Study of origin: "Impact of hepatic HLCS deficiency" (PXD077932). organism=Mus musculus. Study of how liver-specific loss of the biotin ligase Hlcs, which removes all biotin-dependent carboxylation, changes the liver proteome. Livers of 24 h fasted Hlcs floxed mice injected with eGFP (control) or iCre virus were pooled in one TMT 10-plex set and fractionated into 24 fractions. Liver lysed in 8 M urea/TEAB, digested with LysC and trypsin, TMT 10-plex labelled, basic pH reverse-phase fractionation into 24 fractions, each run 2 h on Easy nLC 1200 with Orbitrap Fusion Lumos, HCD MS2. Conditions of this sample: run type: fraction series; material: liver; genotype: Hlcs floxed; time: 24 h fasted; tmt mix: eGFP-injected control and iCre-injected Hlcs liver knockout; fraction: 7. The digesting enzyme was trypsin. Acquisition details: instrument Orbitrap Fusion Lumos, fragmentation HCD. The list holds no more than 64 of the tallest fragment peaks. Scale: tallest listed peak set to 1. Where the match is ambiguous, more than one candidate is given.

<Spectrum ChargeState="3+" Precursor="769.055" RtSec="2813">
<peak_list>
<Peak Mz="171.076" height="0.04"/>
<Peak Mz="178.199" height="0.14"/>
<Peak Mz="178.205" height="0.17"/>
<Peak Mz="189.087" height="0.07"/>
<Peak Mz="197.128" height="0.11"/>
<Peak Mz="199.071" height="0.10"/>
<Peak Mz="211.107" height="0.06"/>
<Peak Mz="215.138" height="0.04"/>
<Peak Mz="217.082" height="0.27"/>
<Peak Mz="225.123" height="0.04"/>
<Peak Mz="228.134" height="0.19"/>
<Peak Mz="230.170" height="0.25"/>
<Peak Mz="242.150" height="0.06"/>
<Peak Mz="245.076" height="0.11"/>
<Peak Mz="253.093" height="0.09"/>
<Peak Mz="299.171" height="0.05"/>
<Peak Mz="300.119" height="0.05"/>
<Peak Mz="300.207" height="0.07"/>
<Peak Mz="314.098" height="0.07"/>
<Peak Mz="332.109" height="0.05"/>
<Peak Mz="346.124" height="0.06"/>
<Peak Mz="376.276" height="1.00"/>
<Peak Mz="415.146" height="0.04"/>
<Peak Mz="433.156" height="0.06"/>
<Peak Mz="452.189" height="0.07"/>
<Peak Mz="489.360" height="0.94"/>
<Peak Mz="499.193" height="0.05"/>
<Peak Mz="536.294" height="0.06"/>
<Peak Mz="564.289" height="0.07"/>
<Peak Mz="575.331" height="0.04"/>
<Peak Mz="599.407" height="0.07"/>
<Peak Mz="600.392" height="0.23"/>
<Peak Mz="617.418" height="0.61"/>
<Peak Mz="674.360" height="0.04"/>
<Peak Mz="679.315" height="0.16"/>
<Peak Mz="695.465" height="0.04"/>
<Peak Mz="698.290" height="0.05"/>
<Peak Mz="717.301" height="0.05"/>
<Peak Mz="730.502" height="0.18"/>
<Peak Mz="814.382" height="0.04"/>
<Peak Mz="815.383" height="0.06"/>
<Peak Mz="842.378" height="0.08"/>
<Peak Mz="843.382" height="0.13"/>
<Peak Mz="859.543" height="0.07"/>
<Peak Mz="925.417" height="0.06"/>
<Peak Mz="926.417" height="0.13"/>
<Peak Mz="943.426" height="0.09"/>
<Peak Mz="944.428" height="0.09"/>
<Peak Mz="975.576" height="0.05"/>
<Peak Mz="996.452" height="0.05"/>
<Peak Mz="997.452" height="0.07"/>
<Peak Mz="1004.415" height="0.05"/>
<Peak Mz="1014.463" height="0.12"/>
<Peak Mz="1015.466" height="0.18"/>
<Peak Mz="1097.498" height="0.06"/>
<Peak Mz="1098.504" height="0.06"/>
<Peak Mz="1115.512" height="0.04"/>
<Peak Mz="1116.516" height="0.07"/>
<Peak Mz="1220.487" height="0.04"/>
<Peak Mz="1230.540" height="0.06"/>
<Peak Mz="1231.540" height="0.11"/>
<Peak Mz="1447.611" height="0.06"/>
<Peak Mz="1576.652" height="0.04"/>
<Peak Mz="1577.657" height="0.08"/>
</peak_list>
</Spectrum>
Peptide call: VQAQHDYTATDTDELQLK[TMT6plex] (99%)
Monoisotopic mass: 2304.1437 Da
Cleavages seen: 14 of 17
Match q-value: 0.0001
Protein's organism: Mus musculus
Observed mass: 2304.143 Da
Fragment ions: 189.09 = TD-CO internal | 199.07 = TD-H2O internal | 211.11 = b2-NH3 | 217.08 = TD internal | 228.13 = b2 | 230.17 = whole tag | 242.15 = LQ internal | 245.08 = DE internal | 253.09 = HD internal | 299.17 = b3 | 314.10 = DTD-H2O internal | 332.11 = DTD internal | 346.12 = TDE internal | 376.28 = y1 | 433.16 = TDTD internal | 452.19 = AQHD internal | 489.36 = y2 | 536.29 = a5 | 564.29 = b5 | 599.41 = y3-H2O | 600.39 = y3-NH3 | 617.42 = y3 | 679.32 = b6 | 730.50 = y4 | 814.38 = a7 | 842.38 = b7 | 859.54 = y5 | 925.42 = b8-H2O | 943.43 = b8 | 944.43 = b8 13C | 996.45 = b9-H2O | 997.45 = b9-H2O 13C | 1014.46 = b9 | 1097.50 = b10-H2O | 1098.50 = b10-H2O 13C | 1115.51 = b10 | 1230.54 = b11